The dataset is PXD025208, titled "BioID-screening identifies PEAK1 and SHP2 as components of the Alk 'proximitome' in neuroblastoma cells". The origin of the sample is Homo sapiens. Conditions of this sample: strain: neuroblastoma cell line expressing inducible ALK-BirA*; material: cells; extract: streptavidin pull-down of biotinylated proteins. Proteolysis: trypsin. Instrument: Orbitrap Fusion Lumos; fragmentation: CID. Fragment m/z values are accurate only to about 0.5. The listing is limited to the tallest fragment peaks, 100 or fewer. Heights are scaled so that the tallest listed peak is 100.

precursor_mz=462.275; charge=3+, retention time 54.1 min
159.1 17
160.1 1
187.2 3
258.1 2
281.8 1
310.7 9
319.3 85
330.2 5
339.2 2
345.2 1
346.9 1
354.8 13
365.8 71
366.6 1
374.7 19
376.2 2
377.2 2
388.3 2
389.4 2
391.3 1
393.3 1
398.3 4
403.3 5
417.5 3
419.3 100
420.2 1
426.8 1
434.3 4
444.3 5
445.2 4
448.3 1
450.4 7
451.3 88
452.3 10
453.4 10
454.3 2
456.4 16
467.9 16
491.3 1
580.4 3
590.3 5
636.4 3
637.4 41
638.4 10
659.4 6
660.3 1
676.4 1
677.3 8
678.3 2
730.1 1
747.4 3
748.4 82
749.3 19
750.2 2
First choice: [TMTpro]-ADVSAWK[TMTpro], secure
Explained intensity: 74%
Cleavages seen: 4 of 6
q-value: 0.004
Protein's organism: Homo sapiens
Observed mass: 1383.803 Da
Residues whose order the peaks leave open: A1-V3
Fragment matches: 451.3 (y1); 637.4 (y2); 319.3 (y2^2); 354.8 (y3^2); 398.3 (y4^2); 590.3 (b3); 677.3 (b4); 339.2 (b4^2); 748.4 (b5); 374.7 (b5^2); 467.9 (b6^2); 434.3 (y1-NH3); 659.4 (b4-H2O); 330.2 (b4-H2O^2); 365.8 (b5-H2O^2); 456.4 (prec-H2O^3); 159.1 (immonium W); 452.3 (y1 isotope); 638.4 (y2 isotope); 660.3 (b4-H2O isotope); 678.3 (b4 isotope); 749.3 (b5 isotope)